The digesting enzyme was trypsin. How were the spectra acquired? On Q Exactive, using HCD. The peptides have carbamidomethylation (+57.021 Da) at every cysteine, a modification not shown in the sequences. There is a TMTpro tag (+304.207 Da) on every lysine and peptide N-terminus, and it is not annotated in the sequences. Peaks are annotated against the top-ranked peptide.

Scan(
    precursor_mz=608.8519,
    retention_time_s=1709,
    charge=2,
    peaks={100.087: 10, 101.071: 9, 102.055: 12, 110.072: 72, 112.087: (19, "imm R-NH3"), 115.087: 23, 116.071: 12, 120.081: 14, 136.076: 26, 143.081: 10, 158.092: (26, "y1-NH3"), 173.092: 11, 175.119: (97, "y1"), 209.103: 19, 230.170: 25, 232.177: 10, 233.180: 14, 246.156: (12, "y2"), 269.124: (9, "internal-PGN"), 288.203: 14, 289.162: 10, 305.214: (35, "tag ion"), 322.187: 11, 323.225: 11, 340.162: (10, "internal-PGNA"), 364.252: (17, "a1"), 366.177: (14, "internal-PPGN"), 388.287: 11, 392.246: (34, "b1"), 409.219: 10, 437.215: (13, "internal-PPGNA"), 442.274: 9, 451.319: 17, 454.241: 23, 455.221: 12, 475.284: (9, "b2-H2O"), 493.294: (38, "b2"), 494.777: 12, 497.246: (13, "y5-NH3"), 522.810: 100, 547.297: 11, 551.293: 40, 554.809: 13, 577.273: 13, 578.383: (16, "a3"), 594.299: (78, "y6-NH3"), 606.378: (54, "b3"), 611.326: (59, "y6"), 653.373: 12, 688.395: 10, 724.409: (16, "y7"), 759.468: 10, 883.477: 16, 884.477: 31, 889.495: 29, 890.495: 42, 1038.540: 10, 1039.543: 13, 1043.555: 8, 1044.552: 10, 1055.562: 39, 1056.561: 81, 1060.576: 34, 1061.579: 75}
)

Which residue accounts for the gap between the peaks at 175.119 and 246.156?
The separation is 71.037, consistent with alanine (A) at residue mass 71.037.

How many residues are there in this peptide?
9 residues.

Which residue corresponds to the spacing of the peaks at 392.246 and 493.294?
The step is 101.048; threonine (T) has residue mass 101.048 and matches it.

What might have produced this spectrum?
1) STLPPGNAR - high

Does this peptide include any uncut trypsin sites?
Zero missed sites.

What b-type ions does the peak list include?
b1, b2 and b3.